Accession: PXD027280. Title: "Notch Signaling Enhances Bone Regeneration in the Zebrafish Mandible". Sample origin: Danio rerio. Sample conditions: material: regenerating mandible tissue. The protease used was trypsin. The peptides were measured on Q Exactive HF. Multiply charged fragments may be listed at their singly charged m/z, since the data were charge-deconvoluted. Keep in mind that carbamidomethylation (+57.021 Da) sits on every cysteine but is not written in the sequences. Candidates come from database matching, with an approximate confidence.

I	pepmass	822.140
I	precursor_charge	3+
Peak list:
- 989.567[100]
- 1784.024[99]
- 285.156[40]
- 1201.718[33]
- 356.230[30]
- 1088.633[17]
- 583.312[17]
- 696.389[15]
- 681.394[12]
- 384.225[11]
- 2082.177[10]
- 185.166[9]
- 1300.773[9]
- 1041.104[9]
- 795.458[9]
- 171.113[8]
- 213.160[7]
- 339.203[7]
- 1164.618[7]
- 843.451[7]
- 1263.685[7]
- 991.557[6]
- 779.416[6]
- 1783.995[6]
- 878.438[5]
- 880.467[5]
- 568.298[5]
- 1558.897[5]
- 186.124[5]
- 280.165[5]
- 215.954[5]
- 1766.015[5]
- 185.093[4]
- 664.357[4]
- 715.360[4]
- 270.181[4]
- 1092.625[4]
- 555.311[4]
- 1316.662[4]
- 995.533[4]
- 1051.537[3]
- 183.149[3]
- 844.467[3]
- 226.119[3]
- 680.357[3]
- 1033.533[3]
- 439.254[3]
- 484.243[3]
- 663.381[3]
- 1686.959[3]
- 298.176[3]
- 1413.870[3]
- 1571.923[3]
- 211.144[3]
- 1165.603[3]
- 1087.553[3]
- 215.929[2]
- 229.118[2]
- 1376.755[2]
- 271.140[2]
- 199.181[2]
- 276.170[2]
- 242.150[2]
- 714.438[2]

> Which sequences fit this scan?
* LGNVPSIPN[Deamidated]GTLVIVPLVEEFKK (high, 98%)

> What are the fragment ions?
y8 989.57
y16 1784.02
b3 285.16
y10 1201.72
a4 356.23
y9 1088.63
b7 681.39
b4 384.23
internal LV-CO 185.17
y11 1300.77
y19²⁺ 1041.10
b2 171.11
internal LV 213.16
b12 1164.62
b13 1263.69
y6 779.42
b6 568.30
internal PSI-H2O 280.17
y16-H2O 1766.02
internal PS 185.09
b7-NH3 664.36
internal PLVEEF 715.36
b11 1051.54
internal IP-CO 183.15
y5 680.36
b11-H2O 1033.53
internal PLVE 439.25
b7-H2O 663.38
y15 1686.96
internal PSI 298.18
y12 1413.87
y14 1571.92
internal IP 211.14
internal VE 229.12
b14 1376.76
internal GNV 271.14
internal FK 276.17